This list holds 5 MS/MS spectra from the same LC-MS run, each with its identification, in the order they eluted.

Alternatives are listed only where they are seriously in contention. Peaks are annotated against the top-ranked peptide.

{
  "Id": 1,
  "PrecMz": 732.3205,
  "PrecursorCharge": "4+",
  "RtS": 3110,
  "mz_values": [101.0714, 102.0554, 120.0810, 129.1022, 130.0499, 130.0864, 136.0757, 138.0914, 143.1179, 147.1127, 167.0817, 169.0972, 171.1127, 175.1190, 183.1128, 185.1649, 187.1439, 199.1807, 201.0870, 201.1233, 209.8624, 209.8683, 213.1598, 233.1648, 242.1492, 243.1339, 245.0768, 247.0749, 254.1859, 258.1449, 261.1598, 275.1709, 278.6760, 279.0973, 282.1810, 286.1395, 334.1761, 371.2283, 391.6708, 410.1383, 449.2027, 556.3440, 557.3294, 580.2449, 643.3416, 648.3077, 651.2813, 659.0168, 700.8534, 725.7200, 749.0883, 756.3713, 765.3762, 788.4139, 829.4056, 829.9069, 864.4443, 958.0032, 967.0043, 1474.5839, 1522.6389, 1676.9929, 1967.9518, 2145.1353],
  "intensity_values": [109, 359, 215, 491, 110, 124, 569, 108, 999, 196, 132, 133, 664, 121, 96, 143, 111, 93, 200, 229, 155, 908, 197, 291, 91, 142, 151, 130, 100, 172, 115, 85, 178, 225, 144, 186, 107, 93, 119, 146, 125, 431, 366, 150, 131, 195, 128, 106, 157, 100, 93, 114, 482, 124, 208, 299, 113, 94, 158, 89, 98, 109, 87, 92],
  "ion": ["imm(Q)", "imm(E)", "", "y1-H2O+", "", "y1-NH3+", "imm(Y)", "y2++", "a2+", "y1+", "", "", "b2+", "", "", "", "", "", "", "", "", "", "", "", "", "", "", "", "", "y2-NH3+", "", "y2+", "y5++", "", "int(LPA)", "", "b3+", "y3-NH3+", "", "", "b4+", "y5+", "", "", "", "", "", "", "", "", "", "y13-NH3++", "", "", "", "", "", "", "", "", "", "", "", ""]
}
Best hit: AVYDM[+15.9949]ADEDDEQEDDRDQTLPALQK
Confidence: probable
Modifications: oxidation on M5

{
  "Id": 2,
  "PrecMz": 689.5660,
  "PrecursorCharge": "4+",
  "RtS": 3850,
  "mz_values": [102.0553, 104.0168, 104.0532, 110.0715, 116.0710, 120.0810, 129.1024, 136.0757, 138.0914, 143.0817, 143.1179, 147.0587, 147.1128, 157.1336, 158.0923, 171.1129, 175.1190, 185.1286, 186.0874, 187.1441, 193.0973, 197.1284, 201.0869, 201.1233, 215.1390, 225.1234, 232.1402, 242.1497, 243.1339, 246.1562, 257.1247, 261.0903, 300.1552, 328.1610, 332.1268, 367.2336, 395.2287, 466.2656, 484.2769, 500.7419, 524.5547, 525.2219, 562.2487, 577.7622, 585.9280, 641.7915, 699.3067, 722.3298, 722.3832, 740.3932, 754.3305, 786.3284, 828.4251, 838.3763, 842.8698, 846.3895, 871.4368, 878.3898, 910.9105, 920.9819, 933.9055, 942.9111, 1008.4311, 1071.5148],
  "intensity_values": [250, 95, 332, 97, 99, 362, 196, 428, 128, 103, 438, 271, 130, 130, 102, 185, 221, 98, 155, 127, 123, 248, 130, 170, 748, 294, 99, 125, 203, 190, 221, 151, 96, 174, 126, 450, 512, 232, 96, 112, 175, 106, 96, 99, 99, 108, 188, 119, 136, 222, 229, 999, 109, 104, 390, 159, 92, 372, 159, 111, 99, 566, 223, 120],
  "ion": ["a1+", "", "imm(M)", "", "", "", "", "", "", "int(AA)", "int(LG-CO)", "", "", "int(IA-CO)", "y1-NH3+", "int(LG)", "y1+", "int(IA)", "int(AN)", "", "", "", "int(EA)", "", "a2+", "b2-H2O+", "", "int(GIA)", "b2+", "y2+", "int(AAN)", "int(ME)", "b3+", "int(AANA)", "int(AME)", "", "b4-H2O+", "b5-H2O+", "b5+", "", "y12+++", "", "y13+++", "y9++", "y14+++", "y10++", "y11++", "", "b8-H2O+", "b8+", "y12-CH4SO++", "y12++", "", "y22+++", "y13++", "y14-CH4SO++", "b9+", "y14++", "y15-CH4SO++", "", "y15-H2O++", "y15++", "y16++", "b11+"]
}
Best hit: ELGIAANAMEALC[+71.0371]DQKDEM[+15.9949]EM[+15.9949]IAR
Confidence: probable

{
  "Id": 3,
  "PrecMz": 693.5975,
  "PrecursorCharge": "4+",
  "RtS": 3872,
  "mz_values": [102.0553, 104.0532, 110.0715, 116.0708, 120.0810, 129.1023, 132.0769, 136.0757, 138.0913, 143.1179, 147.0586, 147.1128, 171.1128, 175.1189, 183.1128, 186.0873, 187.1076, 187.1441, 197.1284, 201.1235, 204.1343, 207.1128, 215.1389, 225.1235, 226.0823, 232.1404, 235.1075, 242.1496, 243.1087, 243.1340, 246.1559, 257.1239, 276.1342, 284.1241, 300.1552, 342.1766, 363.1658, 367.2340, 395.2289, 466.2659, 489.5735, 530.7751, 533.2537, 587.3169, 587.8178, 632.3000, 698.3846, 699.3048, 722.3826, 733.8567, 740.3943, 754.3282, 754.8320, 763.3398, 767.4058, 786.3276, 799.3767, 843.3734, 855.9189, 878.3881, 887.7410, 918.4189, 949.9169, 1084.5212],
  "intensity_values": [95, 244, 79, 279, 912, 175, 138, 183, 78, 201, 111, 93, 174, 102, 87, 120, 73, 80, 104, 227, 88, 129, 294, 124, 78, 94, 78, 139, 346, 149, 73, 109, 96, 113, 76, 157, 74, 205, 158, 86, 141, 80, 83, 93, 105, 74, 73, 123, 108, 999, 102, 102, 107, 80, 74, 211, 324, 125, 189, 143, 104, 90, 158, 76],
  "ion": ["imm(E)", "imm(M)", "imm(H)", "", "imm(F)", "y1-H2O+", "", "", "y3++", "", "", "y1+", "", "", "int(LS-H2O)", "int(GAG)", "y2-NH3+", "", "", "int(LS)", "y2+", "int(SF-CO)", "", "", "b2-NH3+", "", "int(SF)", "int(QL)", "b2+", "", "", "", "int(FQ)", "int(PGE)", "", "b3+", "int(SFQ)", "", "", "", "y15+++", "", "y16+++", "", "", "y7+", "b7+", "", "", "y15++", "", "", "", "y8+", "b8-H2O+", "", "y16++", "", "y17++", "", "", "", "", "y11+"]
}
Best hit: NQVLSGVSFQLMPGEVHALMGENGAGK isolated at M+1
Confidence: probable
Modifications: none

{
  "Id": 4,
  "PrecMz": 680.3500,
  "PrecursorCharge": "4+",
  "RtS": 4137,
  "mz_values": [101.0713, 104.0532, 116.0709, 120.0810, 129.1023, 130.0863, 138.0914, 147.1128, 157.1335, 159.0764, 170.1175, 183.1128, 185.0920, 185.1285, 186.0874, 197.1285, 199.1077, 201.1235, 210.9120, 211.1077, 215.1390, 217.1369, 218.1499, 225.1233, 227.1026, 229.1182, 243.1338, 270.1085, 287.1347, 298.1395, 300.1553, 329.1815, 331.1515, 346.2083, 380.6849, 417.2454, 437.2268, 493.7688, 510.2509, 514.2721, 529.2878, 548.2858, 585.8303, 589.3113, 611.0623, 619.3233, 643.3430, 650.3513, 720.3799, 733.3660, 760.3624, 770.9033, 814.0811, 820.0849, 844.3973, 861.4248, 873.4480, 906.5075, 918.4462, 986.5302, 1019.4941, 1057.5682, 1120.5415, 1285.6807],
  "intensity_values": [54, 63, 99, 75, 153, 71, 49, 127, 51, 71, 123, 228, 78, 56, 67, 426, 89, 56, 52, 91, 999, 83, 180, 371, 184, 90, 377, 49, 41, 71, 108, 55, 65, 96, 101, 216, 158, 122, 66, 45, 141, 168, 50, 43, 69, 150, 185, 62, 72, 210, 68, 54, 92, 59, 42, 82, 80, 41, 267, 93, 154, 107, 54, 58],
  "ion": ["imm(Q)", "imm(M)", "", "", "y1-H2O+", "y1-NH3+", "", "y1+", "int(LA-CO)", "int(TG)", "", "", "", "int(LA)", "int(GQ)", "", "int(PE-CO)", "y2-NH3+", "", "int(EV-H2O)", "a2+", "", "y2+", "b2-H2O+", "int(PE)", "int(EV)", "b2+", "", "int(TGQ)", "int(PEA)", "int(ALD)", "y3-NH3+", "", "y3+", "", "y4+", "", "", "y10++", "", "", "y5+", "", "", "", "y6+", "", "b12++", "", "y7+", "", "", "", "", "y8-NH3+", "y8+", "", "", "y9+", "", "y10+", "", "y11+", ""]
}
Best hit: EIPEAPHEVLLALDATTGQNAMAQAK
Confidence: secure
Modifications: none

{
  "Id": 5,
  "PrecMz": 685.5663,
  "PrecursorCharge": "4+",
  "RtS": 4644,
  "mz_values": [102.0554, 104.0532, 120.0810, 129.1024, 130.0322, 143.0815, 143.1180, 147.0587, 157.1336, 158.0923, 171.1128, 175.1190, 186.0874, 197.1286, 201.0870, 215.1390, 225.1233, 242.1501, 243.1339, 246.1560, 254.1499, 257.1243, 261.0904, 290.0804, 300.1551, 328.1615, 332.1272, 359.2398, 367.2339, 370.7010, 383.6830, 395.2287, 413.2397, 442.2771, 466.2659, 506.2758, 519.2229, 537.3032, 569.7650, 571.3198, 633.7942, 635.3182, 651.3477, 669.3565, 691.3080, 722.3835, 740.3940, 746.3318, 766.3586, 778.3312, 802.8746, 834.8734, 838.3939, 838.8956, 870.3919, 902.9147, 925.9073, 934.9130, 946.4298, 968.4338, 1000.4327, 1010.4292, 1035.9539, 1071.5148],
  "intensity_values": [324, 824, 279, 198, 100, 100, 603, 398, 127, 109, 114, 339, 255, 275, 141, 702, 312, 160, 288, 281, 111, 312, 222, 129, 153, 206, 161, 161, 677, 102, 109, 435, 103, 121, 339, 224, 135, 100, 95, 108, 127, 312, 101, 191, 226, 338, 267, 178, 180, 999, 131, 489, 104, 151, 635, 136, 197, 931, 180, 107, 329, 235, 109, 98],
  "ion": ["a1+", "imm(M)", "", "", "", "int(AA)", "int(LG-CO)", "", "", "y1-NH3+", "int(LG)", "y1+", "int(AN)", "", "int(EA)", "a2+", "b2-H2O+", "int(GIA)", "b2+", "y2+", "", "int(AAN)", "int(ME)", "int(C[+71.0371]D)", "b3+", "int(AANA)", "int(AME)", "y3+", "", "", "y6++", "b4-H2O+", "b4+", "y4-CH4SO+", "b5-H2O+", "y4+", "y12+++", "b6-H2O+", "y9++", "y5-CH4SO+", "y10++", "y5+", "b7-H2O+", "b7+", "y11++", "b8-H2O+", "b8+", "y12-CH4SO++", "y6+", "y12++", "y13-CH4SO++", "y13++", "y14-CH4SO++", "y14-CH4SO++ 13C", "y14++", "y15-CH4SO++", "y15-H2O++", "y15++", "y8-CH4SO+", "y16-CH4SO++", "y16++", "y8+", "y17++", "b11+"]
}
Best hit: ELGIAANAMEALC[+71.0371]DQKDEMEM[+15.9949]IAR
Confidence: probable

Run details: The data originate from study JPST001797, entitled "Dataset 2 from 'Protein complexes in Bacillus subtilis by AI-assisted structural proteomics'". The sample under study is from Bacillus subtilis subsp. subtilis str. 168. Whole-cell crosslinking mass spectrometry maps protein-protein interactions in Bacillus subtilis. Cells were crosslinked in suspension with the cleavable crosslinker DSSO, lysed, and this dataset covers the cell debris (insoluble) proteome, digested, enriched and fractionated by strong cation exchange and peptide size exclusion chromatography. Interactions were used to validate AlphaFold-Multimer structural models. The sample: strain: 168; material: cell debris (insoluble fraction); treatment: in-cell crosslinking with DSSO; fraction: SCX 2, SEC 7. Proteins were subjected to digestion with trypsin. Spectra were acquired on Q Exactive HF.